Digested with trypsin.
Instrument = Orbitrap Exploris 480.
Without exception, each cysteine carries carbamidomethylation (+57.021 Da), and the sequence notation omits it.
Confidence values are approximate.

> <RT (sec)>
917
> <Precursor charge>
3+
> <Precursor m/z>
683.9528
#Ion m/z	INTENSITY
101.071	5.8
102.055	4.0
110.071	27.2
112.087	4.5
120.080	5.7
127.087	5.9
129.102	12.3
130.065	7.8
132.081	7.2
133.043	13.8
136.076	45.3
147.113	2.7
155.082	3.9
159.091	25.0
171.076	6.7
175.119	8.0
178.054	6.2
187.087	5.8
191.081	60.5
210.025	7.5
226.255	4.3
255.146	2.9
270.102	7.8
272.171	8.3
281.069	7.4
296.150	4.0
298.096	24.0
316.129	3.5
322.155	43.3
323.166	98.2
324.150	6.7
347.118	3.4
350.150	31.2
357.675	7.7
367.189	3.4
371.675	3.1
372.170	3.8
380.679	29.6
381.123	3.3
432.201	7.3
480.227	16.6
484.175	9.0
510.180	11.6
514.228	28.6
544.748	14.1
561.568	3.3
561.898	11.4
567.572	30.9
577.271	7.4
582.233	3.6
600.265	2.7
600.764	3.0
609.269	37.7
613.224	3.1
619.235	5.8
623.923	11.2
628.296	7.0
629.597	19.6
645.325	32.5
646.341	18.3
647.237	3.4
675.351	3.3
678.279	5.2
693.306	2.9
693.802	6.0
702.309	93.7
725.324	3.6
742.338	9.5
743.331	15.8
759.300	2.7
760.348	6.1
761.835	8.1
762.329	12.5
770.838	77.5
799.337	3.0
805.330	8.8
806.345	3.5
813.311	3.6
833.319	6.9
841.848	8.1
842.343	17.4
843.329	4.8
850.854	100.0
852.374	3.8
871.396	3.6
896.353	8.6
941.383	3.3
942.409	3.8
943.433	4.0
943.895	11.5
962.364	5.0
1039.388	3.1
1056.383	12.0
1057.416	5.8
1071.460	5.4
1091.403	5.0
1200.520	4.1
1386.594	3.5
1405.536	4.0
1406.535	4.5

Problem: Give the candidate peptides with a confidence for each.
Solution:
1. YWCHWEEAQN[Deamidated]GRCPR, 99%

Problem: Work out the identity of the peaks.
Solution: 175.119 (y1) | 272.171 (y2) | 432.201 (y3) | 645.325 (y5) | 323.166 (y5^2+) | 760.348 (y6) | 380.679 (y6^2+) | 480.227 (y8^2+) | 544.748 (y9^2+) | 609.269 (y10^2+) | 702.309 (y11^2+) | 770.838 (y12^2+) | 514.228 (y12^3+) | 850.854 (y13^2+) | 567.572 (y13^3+) | 943.895 (y14^2+) | 629.597 (y14^3+) | 350.150 (b2) | 510.180 (b3) | 647.237 (b4) | 833.319 (b5) | 962.364 (b6) | 1091.403 (b7) | 1405.536 (b10) | 255.146 (y2-17) | 628.296 (y5-17) | 743.331 (y6-17) | 1071.460 (y9-17) | 600.265 (y10-18^2+) | 1386.594 (y11-17) | 693.306 (y11-18^2+) | 693.802 (y11-17^2+) | 761.835 (y12-18^2+) | 762.329 (y12-17^2+) | 841.848 (y13-18^2+) | 842.343 (y13-17^2+) | 322.155 (a2) | 678.279 (prec-17^3+) | 270.102 (int(CH-28)) | 298.096 (int(CH)) | 316.129 (int(WE)) | 347.118 (int(WC)) | 484.175 (int(WCH)) | 582.233 (int(HWEE)) | 101.071 (Q immonium) | 102.055 (E immonium) | 110.071 (H immonium) | 112.087 (R-17 immonium) | 133.043 (C(cam) immonium) | 136.076 (Y immonium) | 159.091 (W immonium) | 600.764 (y10-18^2+ iso1) | 1406.535 (b10 iso1)